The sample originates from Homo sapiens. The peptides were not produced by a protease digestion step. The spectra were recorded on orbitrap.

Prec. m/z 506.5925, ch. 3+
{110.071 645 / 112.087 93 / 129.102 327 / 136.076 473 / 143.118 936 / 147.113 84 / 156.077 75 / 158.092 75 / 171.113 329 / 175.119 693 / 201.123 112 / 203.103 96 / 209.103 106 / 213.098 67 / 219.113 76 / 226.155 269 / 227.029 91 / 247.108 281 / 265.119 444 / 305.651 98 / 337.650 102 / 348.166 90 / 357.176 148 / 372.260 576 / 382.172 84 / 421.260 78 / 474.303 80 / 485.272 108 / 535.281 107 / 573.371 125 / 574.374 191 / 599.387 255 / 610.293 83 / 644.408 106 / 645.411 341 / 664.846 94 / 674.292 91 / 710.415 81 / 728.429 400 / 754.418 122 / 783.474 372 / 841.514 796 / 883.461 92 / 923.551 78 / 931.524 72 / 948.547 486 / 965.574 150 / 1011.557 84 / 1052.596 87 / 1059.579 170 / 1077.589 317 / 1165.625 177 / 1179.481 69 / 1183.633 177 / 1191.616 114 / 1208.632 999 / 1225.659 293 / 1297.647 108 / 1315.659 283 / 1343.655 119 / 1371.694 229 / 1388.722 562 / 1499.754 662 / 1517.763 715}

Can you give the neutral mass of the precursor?
The value is 1516.756 Da, the product of (m/z − 1.00728) and 3.

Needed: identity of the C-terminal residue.
Arginine, i.e. R.

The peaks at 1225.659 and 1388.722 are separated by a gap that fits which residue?
That is a gap of 163.063, so it matches tyrosine (Y) (residue mass 163.063).

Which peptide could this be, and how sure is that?
EYMEVRERIHR (almost certain, 99%)

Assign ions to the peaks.
110.071: immonium H; 112.087: immonium R-NH3; 136.076: immonium Y; 158.092: y1-NH3; 175.119: y1; 265.119: a2; 948.547: y7-NH3; 965.574: y7; 1077.589: y8-NH3; 1208.632: y9-NH3; 1225.659: y9; 1315.659: a10; 1343.655: b10; 1371.694: y10-NH3; 1388.722: y10; 1517.763: prec
Further peaks fit a co-eluting peptide: AVIENLPKK, charge 2, m/z 506.31; its peaks: 147.113: y1; 171.113: b2; 372.260: y3; 599.387: y5; 728.429: y6; 841.514: y7